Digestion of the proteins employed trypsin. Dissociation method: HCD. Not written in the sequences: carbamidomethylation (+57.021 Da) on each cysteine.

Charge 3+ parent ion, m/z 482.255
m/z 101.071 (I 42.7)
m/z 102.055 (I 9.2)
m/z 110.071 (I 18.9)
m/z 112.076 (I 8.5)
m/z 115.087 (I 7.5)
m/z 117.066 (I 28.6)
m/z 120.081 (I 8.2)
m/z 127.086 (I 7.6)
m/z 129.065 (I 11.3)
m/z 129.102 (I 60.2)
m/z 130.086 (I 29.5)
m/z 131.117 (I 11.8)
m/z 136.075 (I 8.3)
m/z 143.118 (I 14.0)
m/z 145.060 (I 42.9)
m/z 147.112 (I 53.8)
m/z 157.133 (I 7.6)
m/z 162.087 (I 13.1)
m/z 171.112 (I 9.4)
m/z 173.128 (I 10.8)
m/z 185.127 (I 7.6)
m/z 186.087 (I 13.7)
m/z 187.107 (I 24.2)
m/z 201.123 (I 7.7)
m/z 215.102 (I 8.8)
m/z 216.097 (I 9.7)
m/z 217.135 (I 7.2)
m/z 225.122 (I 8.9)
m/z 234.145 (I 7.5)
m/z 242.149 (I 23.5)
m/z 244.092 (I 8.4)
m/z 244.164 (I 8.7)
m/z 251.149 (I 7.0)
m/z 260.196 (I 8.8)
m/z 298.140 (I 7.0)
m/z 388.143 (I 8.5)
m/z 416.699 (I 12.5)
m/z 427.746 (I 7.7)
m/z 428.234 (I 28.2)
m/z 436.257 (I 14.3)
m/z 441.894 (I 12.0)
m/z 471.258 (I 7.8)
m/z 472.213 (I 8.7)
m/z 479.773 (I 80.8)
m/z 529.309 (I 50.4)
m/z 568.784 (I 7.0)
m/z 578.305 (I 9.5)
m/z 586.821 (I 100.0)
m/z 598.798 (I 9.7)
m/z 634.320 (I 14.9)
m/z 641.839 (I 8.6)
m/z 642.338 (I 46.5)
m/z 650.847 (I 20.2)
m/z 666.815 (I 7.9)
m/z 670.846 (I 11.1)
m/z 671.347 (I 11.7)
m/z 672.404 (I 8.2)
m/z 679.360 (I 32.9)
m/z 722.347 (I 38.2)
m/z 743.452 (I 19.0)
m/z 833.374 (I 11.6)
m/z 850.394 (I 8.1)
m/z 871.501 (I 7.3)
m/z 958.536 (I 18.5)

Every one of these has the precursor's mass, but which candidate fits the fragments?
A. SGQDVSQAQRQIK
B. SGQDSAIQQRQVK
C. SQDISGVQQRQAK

Option: A; peptide: SGQDVSQAQRQIK. Matched fragment ions of the b and y series: 14 for A, 7 for B and 3 for C.

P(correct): 99%
Peaks accounted for:
| m/z | ion |
|---|---|
| 586.821 | y10^2 |
| 479.773 | y8^2 |
| 129.102 | y1-H2O |
| 147.112 | y1 |
| 529.309 | y9^2 |
| 642.338 | y11-NH3^2 |
| 145.060 | b2 |
| 101.071 | Imm-Q |
| 679.360 | y12^2 |
| 130.086 | y1-NH3 |
| 117.066 | a2 |
| 187.107 | internal VS |
| 242.149 | internal QI |
| 650.847 | y11^2 |
| 743.452 | y6 |
| 958.536 | y8 |
| 436.257 | y7^2 |
| 186.087 | internal GQ |
| 671.347 | y12-NH3^2+i |
| 670.846 | y12-NH3^2 |
| 216.097 | internal SQ |
| 578.305 | y10-NH3^2 |
| 215.102 | internal DV |
| 260.196 | y2 |
| 641.839 | y11-H2O^2 |
| 388.143 | b4 |
| 244.092 | internal QD |
| 672.404 | y5 |
| 471.258 | y8-NH3^2 |
| 427.746 | y7-NH3^2 |
| 871.501 | y7 |